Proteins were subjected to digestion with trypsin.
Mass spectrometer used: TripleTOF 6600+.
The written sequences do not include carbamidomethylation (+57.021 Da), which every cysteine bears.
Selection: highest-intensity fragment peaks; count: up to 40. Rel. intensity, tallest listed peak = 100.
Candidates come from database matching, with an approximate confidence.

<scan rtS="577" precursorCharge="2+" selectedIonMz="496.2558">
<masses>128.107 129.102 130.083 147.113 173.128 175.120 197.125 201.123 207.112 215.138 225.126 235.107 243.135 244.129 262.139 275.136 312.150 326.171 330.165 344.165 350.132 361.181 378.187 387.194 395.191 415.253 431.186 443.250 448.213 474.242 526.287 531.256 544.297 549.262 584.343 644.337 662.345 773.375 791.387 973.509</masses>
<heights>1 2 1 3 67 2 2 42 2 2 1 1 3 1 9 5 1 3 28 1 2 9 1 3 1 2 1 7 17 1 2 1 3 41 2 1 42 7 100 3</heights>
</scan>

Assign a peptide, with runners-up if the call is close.
SIEITSGER, very high

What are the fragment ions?
y(1) at 175.12 | y(3) at 361.18 | y(4) at 448.21 | y(5) at 549.26 | y(5)(2+) at 275.14 | y(6) at 662.35 | y(7) at 791.39 | b(2) at 201.12 | b(3) at 330.17 | b(4) at 443.25 | b(5) at 544.30 | y(4)-17 at 431.19 | y(5)-18 at 531.26 | y(6)-18 at 644.34 | y(7)-18 at 773.38 | y(7)-18(2+) at 387.19 | b(5)-18 at 526.29 | a(2) at 173.13 | a(4) at 415.25 | IT internal at 215.14 | IE internal at 243.14

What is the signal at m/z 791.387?
m/z 791.387 is assigned as y(7), that is, the last 7 residues (EITSGER), charge 1+.